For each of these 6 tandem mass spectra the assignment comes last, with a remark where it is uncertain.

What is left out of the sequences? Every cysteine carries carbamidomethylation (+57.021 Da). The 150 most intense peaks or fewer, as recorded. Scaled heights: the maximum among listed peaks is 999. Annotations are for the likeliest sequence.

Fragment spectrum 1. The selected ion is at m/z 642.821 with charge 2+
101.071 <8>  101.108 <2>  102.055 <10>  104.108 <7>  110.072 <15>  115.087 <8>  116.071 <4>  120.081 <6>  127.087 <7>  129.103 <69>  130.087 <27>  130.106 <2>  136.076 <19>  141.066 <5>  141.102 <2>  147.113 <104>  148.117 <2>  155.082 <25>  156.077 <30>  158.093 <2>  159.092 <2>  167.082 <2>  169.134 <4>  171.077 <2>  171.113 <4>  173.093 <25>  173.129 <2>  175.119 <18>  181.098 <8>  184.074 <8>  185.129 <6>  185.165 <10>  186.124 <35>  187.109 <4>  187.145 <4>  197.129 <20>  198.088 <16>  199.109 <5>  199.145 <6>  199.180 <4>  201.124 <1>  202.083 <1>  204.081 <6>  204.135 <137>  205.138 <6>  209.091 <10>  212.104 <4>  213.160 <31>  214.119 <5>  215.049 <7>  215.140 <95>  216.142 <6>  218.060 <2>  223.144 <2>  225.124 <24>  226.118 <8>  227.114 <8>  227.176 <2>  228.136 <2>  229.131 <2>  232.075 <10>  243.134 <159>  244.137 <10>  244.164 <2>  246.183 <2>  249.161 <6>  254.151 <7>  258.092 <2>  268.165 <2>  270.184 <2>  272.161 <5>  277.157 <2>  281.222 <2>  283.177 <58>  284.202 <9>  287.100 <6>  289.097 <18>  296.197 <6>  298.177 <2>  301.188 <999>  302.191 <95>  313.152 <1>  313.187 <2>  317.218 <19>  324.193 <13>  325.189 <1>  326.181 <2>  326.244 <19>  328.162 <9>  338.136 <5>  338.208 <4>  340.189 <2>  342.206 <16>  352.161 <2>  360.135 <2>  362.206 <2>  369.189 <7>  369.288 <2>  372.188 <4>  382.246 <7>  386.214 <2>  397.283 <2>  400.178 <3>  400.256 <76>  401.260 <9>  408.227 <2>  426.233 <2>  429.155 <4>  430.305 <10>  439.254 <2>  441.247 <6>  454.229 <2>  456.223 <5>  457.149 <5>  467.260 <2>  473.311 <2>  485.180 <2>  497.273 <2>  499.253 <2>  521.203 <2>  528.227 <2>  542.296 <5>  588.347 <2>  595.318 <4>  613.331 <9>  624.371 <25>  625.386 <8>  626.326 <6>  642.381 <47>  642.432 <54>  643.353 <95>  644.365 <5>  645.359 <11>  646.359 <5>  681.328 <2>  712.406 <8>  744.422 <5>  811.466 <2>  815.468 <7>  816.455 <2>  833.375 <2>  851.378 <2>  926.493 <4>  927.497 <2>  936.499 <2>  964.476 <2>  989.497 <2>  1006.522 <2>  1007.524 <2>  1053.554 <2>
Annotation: none
Putative peptide: unidentified

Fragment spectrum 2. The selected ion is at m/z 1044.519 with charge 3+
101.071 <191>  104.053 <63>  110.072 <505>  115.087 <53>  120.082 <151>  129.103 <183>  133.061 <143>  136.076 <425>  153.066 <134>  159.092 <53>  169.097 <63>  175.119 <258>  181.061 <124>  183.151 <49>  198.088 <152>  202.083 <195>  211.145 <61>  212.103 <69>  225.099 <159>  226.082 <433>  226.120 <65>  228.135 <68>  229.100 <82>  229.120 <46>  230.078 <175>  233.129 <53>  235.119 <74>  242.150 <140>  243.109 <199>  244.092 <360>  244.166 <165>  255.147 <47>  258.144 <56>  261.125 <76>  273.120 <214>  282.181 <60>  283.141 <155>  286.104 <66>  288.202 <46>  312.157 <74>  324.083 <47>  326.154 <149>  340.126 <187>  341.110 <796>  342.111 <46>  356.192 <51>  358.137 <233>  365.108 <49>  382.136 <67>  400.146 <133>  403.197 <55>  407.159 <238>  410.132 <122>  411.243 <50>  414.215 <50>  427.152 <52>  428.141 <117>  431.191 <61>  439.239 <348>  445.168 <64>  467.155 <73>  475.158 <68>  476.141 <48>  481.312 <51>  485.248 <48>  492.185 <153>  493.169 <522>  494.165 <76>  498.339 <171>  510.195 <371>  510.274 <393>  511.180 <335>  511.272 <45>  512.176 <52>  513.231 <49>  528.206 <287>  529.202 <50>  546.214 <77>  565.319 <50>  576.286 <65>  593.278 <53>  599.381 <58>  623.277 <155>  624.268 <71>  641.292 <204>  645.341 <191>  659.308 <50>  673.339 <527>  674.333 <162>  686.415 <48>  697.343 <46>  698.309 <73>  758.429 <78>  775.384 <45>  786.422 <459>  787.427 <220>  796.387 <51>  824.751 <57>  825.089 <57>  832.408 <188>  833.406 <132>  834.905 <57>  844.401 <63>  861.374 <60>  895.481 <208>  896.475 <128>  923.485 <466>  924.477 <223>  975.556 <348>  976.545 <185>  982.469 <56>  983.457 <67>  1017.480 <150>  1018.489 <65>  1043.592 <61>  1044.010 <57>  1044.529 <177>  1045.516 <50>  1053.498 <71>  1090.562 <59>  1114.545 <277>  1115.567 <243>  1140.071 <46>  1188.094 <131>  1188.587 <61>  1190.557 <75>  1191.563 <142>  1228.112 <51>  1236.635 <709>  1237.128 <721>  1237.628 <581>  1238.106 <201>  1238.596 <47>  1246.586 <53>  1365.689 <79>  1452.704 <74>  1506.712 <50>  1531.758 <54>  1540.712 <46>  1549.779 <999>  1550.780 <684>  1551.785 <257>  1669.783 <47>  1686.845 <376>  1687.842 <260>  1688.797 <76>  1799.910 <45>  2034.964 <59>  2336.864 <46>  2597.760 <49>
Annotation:
175.119 y1 +R
288.202 y2 +I
498.339 y4 +PL
599.381 y5 +T
686.415 y6 +S
975.556 y9 +STT
1090.562 y10 +D
1365.689 y13 +SST
1452.704 y14 +S
1549.779 y15 +P
775.384 y15²⁺
1686.845 y16 +H
1799.910 y17 +I
1188.094 y22²⁺
1236.635 y23²⁺ +P
243.109 b2 +QN
358.137 b3 +D
445.168 b4 +S
546.214 b5 +T
659.308 b6 +I
481.312 y4-NH3
674.333 y13-H2O²⁺
1531.758 y15-H2O
1669.783 y16-NH3
834.905 y16-H2O²⁺
1228.112 y23-NH3²⁺
225.099 b2-H2O
226.082 b2-NH3
340.126 b3-H2O
341.110 b3-NH3
427.152 b4-H2O
428.141 b4-NH3
528.206 b5-H2O
641.292 b6-H2O
101.071 a1
183.151 int IP-CO
202.083 int ND-CO
211.145 int IP
229.100 int PM
230.078 int ND
235.119 int HP
326.154 int PPM
414.215 int YIH
439.239 int IPPM
485.248 int AYIH
510.274 int PPMLA
576.286 int PMLAY
673.339 int PPMLAY
104.053 immonium M
110.072 immonium H
136.076 immonium Y
342.111 b3-NH3 iso1
1188.587 y22²⁺ iso1
1237.128 y23²⁺ iso1
1237.628 y23²⁺ iso2
1550.780 y15 iso1
1551.785 y15 iso2
1687.842 y16 iso1
Putative peptide: QNDSTIPPMLAYIHPSSSTDSTTSTPLIR isolated at M+1 (prob. 0.99)
Modified residues: none | Backbone bonds with an ion: 18 of 28 | Residues whose order the peaks leave open: Q1-N2, P8-Y12, S17-T19, S21-T23, P26-L27

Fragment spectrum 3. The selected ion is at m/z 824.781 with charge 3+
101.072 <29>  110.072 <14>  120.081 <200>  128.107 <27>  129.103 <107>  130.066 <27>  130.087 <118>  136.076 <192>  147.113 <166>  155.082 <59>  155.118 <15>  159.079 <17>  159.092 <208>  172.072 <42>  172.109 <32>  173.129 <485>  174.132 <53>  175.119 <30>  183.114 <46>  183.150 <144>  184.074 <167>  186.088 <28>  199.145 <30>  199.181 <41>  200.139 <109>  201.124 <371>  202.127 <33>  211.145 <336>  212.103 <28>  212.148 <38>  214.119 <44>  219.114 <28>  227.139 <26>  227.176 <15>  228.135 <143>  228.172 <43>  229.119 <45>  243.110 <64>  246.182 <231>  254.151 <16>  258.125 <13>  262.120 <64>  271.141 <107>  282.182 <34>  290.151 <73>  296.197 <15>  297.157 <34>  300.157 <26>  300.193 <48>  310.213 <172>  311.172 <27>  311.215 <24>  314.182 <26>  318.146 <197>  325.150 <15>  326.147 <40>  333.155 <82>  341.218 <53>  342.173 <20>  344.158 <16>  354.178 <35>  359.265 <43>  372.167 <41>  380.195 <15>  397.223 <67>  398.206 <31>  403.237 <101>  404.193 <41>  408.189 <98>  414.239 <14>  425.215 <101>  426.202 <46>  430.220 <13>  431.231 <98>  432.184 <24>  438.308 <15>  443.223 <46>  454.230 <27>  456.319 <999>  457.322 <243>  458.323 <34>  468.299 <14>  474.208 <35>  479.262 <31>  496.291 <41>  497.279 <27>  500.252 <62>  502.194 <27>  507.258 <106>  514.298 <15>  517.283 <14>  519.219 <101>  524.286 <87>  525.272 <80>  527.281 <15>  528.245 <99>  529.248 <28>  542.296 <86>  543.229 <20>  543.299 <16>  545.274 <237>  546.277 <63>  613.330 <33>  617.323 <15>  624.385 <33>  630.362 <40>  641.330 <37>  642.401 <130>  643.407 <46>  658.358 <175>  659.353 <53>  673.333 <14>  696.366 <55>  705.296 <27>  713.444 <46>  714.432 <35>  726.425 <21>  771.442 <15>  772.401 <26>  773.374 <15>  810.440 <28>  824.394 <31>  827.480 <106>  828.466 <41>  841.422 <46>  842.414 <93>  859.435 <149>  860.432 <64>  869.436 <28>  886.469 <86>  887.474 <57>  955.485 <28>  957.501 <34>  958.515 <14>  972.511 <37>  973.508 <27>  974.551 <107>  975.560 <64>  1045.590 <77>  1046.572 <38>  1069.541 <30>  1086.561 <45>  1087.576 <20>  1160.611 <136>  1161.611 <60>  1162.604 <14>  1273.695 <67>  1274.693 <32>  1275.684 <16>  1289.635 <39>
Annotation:
147.113 y1 +K
246.182 y2 +V
359.265 y3 +L
456.319 y4 +P
642.401 y5 +W
713.444 y6 +A
827.480 y7 +N
974.551 y8 +F
1045.590 y9 +A
1160.611 y10 +D
1273.695 y11 +L
201.124 b2 +TV
300.193 b3 +V
414.239 b4 +N
542.296 b6 +GA
696.366 b8 +PG
859.435 b9 +Y
972.511 b10 +I
1086.561 b11 +N
129.103 y1-H2O
130.087 y1-NH3
228.172 y2-H2O
438.308 y4-H2O
479.262 y8-NH3²⁺
183.114 b2-H2O
282.182 b3-H2O
454.230 b5-NH3
524.286 b6-H2O
525.272 b6-NH3
841.422 b9-H2O
842.414 b9-NH3
955.485 b10-NH3
1069.541 b11-NH3
173.129 a2
514.298 a6
155.082 int PG
172.072 int NG
183.150 int PL-CO
186.088 int NA
199.145 int VV
199.181 int LL-CO
200.139 int IN-CO
211.145 int PL
214.119 int VN
219.114 int AF
227.176 int LL
228.135 int IN
229.119 int LD
243.110 int NGA
258.125 int AW
262.120 int FN
271.141 int VNG
300.157 int LDA
310.213 int PLV
318.146 int PGY
333.155 int AFN
341.218 int INL
372.167 int NAW
397.223 int WPL
404.193 int AFNA
431.231 int PGYI
496.291 int WPLV
545.274 int PGYIN
658.358 int PGYINL
120.081 immonium F
136.076 immonium Y
159.092 immonium W
174.132 a2 iso1
202.127 b2 iso1
212.148 int PL iso1
311.215 int PLV iso1
457.322 y4 iso1
458.323 y4 iso2
543.299 b6 iso1
546.277 int PGYIN iso1
643.407 y5 iso1
860.432 b9 iso1
973.508 b10 iso1
975.560 y8 iso1
1161.611 y10 iso1
1274.693 y11 iso1
Putative peptide: TVVNGAPGYINLLDAFNAWPLVK (prob. 0.99)
Modified residues: none | Backbone bonds with an ion: 19 of 22 | Residues whose order the peaks leave open: T1-V2, G5-A6, P7-G8

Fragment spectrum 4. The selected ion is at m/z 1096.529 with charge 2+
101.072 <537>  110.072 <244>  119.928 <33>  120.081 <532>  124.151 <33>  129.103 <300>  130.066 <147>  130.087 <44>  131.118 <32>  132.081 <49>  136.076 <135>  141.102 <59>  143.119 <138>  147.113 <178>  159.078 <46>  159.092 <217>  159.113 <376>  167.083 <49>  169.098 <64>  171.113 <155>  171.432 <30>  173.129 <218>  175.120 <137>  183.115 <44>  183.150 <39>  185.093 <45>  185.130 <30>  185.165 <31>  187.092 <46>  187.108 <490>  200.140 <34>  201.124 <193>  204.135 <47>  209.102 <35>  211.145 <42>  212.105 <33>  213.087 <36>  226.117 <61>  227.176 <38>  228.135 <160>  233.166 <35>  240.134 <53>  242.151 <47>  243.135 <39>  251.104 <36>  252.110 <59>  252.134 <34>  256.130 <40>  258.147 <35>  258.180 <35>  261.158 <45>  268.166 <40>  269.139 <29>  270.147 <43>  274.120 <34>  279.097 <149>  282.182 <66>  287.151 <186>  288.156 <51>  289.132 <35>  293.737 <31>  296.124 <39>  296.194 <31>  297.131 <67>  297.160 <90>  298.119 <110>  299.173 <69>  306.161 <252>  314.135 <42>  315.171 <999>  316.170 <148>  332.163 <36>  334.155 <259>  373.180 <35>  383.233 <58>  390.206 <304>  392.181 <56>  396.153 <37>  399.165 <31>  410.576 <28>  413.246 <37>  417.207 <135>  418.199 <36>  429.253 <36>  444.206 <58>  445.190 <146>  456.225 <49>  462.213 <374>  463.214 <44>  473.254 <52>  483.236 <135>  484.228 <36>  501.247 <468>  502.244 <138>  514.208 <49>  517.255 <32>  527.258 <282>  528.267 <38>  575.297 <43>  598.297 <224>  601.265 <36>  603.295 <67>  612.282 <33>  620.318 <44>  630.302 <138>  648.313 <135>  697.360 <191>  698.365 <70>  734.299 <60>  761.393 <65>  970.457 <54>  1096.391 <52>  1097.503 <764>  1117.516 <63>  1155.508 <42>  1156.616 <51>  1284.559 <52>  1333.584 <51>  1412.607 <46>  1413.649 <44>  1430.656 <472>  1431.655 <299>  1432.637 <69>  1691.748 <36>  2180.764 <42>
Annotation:
147.113 y1 +K
390.206 y3 +NE
527.258 y4 +H
598.297 y5 +A
697.360 y6 +V
970.457 y9 +GTD
1117.516 y10 +F
1333.584 y12 +SE
1430.656 y13 +P
187.108 b2 +SV
315.171 b3 +Q
501.247 b4 +W
648.313 b5 +F
761.393 b6 +L
129.103 y1-H2O
130.087 y1-NH3
258.147 y2-H2O
1413.649 y13-NH3
169.098 b2-H2O
297.160 b3-H2O
483.236 b4-H2O
484.228 b4-NH3
630.302 b5-H2O
159.113 a2
473.254 a4
620.318 a5
143.119 int VA-CO
159.078 int GT
167.083 int PS-H2O
171.113 int VA
183.150 int LP-CO
185.093 int PS
200.140 int VQ-CO
209.102 int AH
211.145 int LP
228.135 int VQ
233.166 int FL-CO
252.110 int HN
261.158 int FL
296.124 int PSE-H2O
306.161 int WF-CO
314.135 int PSE
334.155 int WF
462.213 int QWF
575.297 int QWFL
101.072 immonium Q
110.072 immonium H
120.081 immonium F
159.092 immonium W
463.214 int QWF iso1
698.365 y6 iso1
1431.655 y13 iso1
Putative peptide: SVQWFLPSEFGTDVAHNEK isolated at M+1 (prob. 0.99)
Modified residues: none | Backbone bonds with an ion: 13 of 18 | Residues whose order the peaks leave open: S1-V2, S8-E9, G11-D13, N17-E18

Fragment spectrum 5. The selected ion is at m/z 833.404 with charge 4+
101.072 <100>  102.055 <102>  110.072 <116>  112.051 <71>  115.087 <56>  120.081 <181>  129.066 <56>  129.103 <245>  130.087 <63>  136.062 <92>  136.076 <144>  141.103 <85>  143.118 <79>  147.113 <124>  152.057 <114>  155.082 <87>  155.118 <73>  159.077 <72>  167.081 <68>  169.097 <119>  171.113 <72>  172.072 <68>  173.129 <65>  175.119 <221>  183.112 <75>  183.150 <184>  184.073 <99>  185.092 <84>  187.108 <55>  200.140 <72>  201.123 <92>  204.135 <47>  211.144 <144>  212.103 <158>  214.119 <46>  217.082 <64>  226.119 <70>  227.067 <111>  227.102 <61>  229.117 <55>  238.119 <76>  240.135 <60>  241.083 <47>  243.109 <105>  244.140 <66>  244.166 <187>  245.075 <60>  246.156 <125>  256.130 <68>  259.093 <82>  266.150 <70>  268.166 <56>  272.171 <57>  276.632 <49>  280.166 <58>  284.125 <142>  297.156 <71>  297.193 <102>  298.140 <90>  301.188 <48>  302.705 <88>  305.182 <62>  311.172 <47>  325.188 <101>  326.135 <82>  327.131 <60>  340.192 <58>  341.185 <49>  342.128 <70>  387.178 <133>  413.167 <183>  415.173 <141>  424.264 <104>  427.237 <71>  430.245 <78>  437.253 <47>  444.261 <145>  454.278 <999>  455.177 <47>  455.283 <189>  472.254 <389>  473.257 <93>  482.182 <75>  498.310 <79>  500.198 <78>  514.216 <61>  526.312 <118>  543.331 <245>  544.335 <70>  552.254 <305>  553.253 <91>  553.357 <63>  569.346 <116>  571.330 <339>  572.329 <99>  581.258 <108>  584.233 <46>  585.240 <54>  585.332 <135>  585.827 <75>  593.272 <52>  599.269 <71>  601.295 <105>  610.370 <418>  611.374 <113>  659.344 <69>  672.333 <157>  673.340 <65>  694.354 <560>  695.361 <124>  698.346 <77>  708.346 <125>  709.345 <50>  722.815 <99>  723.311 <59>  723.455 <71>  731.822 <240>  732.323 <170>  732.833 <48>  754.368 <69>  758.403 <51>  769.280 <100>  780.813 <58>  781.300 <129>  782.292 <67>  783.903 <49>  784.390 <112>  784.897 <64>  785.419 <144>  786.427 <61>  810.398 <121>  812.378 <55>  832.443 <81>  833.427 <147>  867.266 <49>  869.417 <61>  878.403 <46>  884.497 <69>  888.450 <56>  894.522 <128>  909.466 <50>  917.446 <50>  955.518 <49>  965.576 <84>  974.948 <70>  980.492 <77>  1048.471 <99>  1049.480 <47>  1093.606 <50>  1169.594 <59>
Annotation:
175.119 y1 +R
246.156 y2 +A
472.254 y4 +PE
601.295 y5 +E
672.333 y6 +A
785.419 y7 +I
884.497 y8 +V
955.518 y9 +A
245.075 b2 +DE
342.128 b3 +P
227.067 b2-H2O
217.082 a2
102.055 immonium E
473.257 y4 iso1
673.340 y6 iso1
786.427 y7 iso1
Putative peptide: DEPIEEGIDPNVTVASAVS[Phospho]PATTAVIAEPEAR isolated at M+2 (prob. 0.50) or DEPIEEGIDPNVTVASAVSPATT[Phospho]AVIAEPEAR isolated at M+2 (prob. 0.10) or DEPIEEGIDPNVTVASAVSPAT[Phospho]TAVIAEPEAR isolated at M+2 (prob. 0.10) or DEPIEEGIDPNVTVAS[Phospho]AVSPATTAVIAEPEAR isolated at M+2 (prob. 0.10)
Localization is not certain.

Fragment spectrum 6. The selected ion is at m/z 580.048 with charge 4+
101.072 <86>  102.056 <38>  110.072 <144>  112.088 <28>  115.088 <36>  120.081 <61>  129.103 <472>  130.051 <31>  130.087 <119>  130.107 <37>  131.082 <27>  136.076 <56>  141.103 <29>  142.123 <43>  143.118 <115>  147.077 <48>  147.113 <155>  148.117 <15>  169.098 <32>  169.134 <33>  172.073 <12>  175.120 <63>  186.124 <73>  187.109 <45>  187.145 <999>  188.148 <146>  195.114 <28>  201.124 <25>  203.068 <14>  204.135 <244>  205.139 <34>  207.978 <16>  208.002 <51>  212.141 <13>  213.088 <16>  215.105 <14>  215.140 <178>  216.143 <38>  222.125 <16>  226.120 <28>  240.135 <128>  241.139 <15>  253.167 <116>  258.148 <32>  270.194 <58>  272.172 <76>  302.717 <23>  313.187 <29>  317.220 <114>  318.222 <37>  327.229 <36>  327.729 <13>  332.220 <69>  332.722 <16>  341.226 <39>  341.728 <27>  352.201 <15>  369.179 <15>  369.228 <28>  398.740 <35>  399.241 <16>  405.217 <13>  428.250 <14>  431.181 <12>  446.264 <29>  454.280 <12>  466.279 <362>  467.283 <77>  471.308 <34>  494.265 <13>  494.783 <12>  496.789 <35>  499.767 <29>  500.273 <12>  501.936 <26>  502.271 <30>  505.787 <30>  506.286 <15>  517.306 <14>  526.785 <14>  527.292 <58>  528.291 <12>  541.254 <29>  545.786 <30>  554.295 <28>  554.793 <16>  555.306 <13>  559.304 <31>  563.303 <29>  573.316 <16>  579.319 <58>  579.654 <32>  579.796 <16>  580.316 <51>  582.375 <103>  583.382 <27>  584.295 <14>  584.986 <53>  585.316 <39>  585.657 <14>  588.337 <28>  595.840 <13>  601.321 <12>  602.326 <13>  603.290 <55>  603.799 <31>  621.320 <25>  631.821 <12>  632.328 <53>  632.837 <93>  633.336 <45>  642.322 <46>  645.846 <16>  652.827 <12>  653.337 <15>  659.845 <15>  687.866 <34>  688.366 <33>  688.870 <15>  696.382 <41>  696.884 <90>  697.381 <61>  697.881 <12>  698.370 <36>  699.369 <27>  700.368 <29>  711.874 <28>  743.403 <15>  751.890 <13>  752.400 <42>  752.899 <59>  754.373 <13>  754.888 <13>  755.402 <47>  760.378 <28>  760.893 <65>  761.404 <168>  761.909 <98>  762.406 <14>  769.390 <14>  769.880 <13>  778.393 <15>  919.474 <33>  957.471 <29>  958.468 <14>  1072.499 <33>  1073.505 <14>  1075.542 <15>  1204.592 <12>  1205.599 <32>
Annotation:
175.120 y1 +R
272.172 y2 +P
369.228 y3 +P
466.279 y4 +P
603.290 y10²⁺
270.194 b2 +IR
454.280 b4 +PS
582.375 b5 +K
341.226 b6²⁺ +V
398.740 b7²⁺ +D
499.767 b9²⁺ +SD
352.201 y3-NH3
496.789 y9-H3PO4²⁺
711.874 y13-H3PO4²⁺
769.390 y14-H3PO4²⁺
253.167 b2-NH3
332.220 b6-H2O²⁺
555.306 precursor-H3PO4⁴⁺
112.088 immonium R-NH3
332.722 b6-H2O²⁺ iso1
341.728 b6²⁺ iso1
399.241 b7²⁺ iso1
467.283 y4 iso1
500.273 b9²⁺ iso1
583.382 b5 iso1
Putative peptide: IRPSKVDSDLDSIRST[Phospho]PPPR isolated at M+1 (prob. 0.45) or IRPSKVDSDLDS[Phospho]IRSTPPPR isolated at M+1 (prob. 0.25) or IRPSKVDSDLDSIRS[Phospho]TPPPR isolated at M+1 (prob. 0.20)
Localization is not certain.

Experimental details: Sample source (organism): Neurospora crassa. Proteins were cut into peptides with trypsin. Measurements were performed with Q Exactive as the instrument.